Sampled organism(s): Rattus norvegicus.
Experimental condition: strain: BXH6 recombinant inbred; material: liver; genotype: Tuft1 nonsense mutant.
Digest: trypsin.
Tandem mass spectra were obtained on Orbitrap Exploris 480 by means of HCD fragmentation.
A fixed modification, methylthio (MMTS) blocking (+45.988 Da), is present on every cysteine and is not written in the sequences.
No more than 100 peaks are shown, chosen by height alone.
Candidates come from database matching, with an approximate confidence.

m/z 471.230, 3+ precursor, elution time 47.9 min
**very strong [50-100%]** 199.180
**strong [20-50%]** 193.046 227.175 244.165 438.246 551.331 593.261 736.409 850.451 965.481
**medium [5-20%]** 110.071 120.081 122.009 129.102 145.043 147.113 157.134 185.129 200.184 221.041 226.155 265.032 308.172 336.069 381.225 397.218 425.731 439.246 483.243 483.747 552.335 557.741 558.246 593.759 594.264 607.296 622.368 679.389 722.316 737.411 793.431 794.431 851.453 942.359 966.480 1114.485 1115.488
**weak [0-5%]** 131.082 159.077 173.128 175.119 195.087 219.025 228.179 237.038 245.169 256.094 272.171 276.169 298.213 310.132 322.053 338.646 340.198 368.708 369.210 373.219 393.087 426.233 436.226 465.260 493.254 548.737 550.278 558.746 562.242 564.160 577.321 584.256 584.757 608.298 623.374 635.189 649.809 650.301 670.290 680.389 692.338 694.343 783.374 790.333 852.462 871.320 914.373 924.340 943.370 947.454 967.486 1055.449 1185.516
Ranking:
1) IIACDGGGGALGHPK | 90%
Elemental formula: C59H98N18O18S2; Calculated monoisotopic mass: 1410.6748 Da; Matched intensity: 84%; Cleavages seen: 14 of 14
Marked peaks:
110.07	immonium H
129.10	y1-H2O
147.11	y1
157.13	int IA-CO
185.13	int IA
193.05	int AC-CO
195.09	int GH
199.18	a2
200.18	a2 M+1
221.04	int AC
226.16	y2-H2O
227.18	b2
228.18	b2 M+1
237.04	int CD-CO
244.17	y2
245.17	y2 M+1
265.03	int CD
276.17	y5^2
298.21	b3
308.17	int LGH
322.05	int CDG
336.07	int ACD
340.20	y7^2
368.71	y8^2
369.21	y8^2 M+1
381.23	y3
393.09	int ACDG
397.22	y9^2
425.73	y10^2
426.23	y10^2 M+1
438.25	y4
439.25	y4 M+1
483.24	y11^2
483.75	y11^2 M+1
548.74	y12-H2O^2
551.33	y5
552.34	y5 M+1
557.74	y12^2
558.25	y12^2 M+1
558.75	y12^2 M+2
562.24	b5
584.26	y13-H2O^2
584.76	y13-H2O^2 M+1
593.26	y13^2
593.76	y13^2 M+1
594.26	y13^2 M+2
622.37	y6
623.37	y6 M+1
649.81	y14^2
679.39	y7
680.39	y7 M+1
736.41	y8
737.41	y8 M+1
793.43	y9
794.43	y9 M+1
850.45	y10
851.45	y10 M+1
852.46	y10 M+2
965.48	y11
966.48	y11 M+1
967.49	y11 M+2
1114.49	y12
1115.49	y12 M+1
1185.52	y13